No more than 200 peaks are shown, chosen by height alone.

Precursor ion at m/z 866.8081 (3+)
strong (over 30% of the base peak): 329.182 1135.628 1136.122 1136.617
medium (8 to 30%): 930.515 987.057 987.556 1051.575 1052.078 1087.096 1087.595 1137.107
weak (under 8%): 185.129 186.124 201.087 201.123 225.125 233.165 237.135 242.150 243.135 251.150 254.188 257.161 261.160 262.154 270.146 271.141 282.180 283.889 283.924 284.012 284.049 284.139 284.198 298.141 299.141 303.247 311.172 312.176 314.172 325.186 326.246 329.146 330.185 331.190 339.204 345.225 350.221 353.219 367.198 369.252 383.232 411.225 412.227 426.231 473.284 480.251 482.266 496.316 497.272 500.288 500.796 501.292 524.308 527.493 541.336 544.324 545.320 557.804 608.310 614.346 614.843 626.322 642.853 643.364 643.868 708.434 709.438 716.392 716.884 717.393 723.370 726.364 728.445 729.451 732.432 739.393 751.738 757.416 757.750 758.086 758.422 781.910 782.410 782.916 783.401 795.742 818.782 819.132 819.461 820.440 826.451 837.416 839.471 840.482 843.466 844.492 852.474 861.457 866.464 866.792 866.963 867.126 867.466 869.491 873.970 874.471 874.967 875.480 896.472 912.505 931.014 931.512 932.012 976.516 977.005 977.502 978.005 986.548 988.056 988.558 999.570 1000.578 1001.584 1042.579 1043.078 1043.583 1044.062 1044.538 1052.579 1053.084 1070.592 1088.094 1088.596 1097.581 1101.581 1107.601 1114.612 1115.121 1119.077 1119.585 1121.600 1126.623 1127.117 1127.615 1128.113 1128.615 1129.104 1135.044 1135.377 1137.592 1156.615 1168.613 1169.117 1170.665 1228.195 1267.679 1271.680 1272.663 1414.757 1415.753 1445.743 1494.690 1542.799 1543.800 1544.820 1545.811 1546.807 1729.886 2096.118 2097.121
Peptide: SGK(prop)PAELLK(prop)MFGIDRDAIAQAVR
Match confidence: 90%
Mods: propionylation on K3 and propionylation on K9; Elemental formula: C115H192N32O34S; Theoretical neutral mass: 2597.3999 Da; Share of listed intensity explained: 83%; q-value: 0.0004; Neutral mass: 2597.402 Da; Stretches of unproven order: S1-K3, A17-I18, A21-R23
Explained peaks: 185.129 internal-AI, 201.087 internal-AE, 225.125 internal-EL-H2O, 242.150 internal-GK(prop), 243.135 internal-EL, 254.188 internal-K(prop)P-CO, 257.161 y2-NH3, 271.141 internal-AQA, 282.180 internal-K(prop)P, 298.141 internal-PAE, 299.141 internal-PAE isotope, 311.172 b3-H2O, 312.176 b3-H2O isotope, 314.172 internal-AEL, 329.182 b3, 330.185 b3 isotope, 331.190 b3 2nd isotope, 339.204 internal-GK(prop)P, 345.225 y3, 353.219 internal-K(prop)PA, 411.225 internal-PAEL, 412.227 internal-PAEL isotope, 426.231 b4, 473.284 y4, 480.251 b5-NH3, 482.266 internal-K(prop)PAE, 497.272 b5, 500.288 y9++, 524.308 internal-PAELL, 544.324 y5, 557.804 y10++, 608.310 b6-H2O, 614.346 y11++, 626.322 b6, 642.853 y12++, 708.434 internal-PAELLK(prop), 709.438 internal-PAELLK(prop) isotope, 716.392 y13++, 728.445 y7, 729.451 y7 isotope, 739.393 b7, 757.416 y20+++, 757.750 y20+++ isotope, 758.086 y20+++ 2nd isotope, 758.422 y20+++ 3rd isotope, 781.910 y14++, 782.410 y14++ isotope, 782.916 y14++ 2nd isotope, 826.451 y8-NH3, 843.466 y8, 852.474 b8, 873.970 y15++, 874.471 y15++ isotope, 874.967 y15++ 2nd isotope, 930.515 y16++, 931.014 y16++ isotope, 931.512 y16++ 2nd isotope, 932.012 y16++ 3rd isotope, 987.057 y17++, 987.556 y17++ isotope, 988.056 y17++ 2nd isotope, 988.558 y17++ 3rd isotope, 999.570 y9, 1000.578 y9 isotope, 1001.584 y9 2nd isotope, 1042.579 y18-H2O++, 1043.078 y18-H2O++ isotope, 1043.583 y18-H2O++ 2nd isotope, 1051.575 y18++, 1052.078 y18++ isotope, 1052.579 y18++ 2nd isotope, 1053.084 y18++ 3rd isotope, 1087.096 y19++, 1087.595 y19++ isotope, 1088.094 y19++ 2nd isotope, 1088.596 y19++ 3rd isotope, 1097.581 y10-NH3, 1114.612 y10, 1119.077 b20-NH3++, 1119.585 b20-NH3++ isotope, 1126.623 y20-H2O++, 1127.117 y20-H2O++ isotope, 1127.615 y20-H2O++ 2nd isotope, 1128.113 y20-H2O++ 3rd isotope, 1135.628 y20++, 1136.122 y20++ isotope, 1136.617 y20++ 2nd isotope, 1267.679 y12-NH3, 1414.757 y13-NH3, 1415.753 y13-NH3 isotope, 1729.886 y15-NH3

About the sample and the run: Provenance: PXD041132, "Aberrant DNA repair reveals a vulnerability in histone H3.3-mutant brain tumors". The sample comes from Homo sapiens. Conditions of this sample: strain: U2OS; material: cells (histone gel bands from total extract). The peptides come from proteins digested with trypsin. Acquisition details: instrument Q Exactive HF, fragmentation HCD.